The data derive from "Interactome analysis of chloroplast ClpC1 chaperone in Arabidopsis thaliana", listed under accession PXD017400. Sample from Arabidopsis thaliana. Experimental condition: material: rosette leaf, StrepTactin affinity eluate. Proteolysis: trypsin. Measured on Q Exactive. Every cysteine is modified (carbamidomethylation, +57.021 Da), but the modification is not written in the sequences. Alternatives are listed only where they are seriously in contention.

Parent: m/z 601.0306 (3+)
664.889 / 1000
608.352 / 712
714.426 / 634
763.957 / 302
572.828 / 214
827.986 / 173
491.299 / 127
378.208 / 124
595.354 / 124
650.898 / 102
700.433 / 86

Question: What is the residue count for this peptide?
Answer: 15 residues in total.

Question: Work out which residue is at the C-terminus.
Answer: Lysine (K)

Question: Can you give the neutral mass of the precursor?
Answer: 1800.070 Da [(m/z − 1.00728) × 3].

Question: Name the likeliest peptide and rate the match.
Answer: RRALEEILYALVVQK
Probability correct: 99%

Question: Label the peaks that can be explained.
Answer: 664.889: b11++, 608.352: b10++, 714.426: b12++, 763.957: b13++, 572.828: b9++, 827.986: b14++, 491.299: b8++, 378.208: b6++, 595.354: prec-NH3+++

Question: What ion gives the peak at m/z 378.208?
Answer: You are looking at b6++ at m/z 378.208, which corresponds to the first 6 residues (RRALEE), charge 2+.

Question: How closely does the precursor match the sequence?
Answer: The m/z calculates to 601.0280, so the error is +4.3 ppm.